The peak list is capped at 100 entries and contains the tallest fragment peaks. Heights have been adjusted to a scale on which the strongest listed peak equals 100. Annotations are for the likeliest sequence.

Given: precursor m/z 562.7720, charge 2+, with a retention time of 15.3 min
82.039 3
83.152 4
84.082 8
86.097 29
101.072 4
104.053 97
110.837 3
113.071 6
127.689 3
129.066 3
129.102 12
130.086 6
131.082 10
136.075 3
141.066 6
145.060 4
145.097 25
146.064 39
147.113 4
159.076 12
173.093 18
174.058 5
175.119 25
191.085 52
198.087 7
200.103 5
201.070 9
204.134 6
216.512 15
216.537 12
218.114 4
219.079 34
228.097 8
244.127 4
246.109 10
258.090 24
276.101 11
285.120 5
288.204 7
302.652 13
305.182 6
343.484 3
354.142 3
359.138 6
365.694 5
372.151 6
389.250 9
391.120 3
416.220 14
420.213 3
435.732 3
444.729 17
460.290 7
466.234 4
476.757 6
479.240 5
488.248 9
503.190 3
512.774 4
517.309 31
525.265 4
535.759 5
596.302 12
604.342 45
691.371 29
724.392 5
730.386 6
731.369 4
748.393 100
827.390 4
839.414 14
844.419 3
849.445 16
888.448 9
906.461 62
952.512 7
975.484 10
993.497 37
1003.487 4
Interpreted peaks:
mz,ion
175.12,y1
288.20,y2
389.25,y3
460.29,y4
517.31,y5
604.34,y6
691.37,y7
748.39,y8
849.45,y9
906.46,y10
993.50,y11
219.08,b2
276.10,b3
730.39,y8-H2O
731.37,y8-NH3
365.69,y8-H2O++
416.22,y9-H2O++
888.45,y10-H2O
444.73,y10-H2O++
975.48,y11-H2O
488.25,y11-H2O++
201.07,b2-H2O
258.09,b3-H2O
359.14,b4-H2O
503.19,b6-H2O
191.09,a2
101.07,internal GA-CO
129.07,internal GA
131.08,internal GT-CO
141.07,internal GT-H2O
145.06,internal SG
159.08,internal GT
228.10,internal SGT-H2O
246.11,internal SGT
86.10,imm(L/I)
104.05,imm(M)
Proposed sequence: MSGTGSSGATIR
Posterior probability: 99%
Modifications: none | Precursor error: +0.2 ppm | Matched intensity: 71% | Backbone bonds with an ion: 11 of 11 | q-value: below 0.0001 | Species: Echinococcus multilocularis | Observed mass: 1123.529 Da | Residues the ladder does not order: none
Likely co-fragmented peptide: TAIDKAGYTGK/2 at m/z 562.80, with y1 147.11, b2 173.09, y2 204.13, y3 305.18, y5 525.27, y6 596.30, y9 952.51

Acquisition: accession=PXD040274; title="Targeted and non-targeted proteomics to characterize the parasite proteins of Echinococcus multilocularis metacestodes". Source species: Echinococcus multilocularis. Sample conditions: material: metacestode vesicle tissue; method: nanoLC C18, Q Exactive, data-dependent label-free. Digested with trypsin. Tandem mass spectra were obtained by HCD.